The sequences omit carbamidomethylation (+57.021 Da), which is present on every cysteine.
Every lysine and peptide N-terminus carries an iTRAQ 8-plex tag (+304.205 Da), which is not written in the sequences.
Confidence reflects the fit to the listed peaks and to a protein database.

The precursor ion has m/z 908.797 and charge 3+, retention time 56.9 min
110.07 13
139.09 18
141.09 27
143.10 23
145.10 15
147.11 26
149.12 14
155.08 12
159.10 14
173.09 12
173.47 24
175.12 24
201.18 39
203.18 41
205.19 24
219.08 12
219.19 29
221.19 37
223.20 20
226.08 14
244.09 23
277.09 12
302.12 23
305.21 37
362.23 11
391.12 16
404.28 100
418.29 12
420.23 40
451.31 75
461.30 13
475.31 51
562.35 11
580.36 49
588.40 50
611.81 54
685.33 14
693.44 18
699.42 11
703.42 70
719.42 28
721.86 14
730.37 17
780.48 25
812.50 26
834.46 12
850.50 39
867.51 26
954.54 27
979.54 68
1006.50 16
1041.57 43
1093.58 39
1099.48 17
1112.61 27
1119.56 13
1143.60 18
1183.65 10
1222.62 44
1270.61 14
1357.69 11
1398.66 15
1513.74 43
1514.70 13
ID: VALDFENEM[Oxidation]ATAASSSSLEK [99%]
Mods: oxidation on M9
Formula: C102[13C]14H190N28[15N]2O42S
Bonds covered: 17 of 19
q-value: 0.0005
Precursor neutral mass: 2723.369 Da
Explained peaks:
- 155.08: internal AT-H2O
- 173.09: internal AT
- 219.08: internal M[Oxidation]A
- 226.08: internal EN-H2O
- 244.09: internal EN
- 277.09: internal EM[Oxidation]
- 391.12: internal NEM[Oxidation]
- 404.28: b1
- 451.31: y1
- 475.31: b2
- 562.35: y2-H2O
- 580.36: y2
- 588.40: b3
- 693.44: y3
- 703.42: b4
- 780.48: y4
- 850.50: b5
- 867.51: y5
- 954.54: y6
- 979.54: b6
- 1041.57: y7
- 1093.58: b7
- 1112.61: y8
- 1183.65: y9
- 1222.62: b8

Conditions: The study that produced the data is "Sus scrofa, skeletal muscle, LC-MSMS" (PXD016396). Taxon: Sus scrofa domesticus. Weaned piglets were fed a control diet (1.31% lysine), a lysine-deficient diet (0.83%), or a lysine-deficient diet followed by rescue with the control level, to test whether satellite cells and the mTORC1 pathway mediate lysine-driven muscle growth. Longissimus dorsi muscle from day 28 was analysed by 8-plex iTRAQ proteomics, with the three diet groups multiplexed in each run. Protein digestion was performed with trypsin. Acquisition: HCD on Orbitrap Fusion.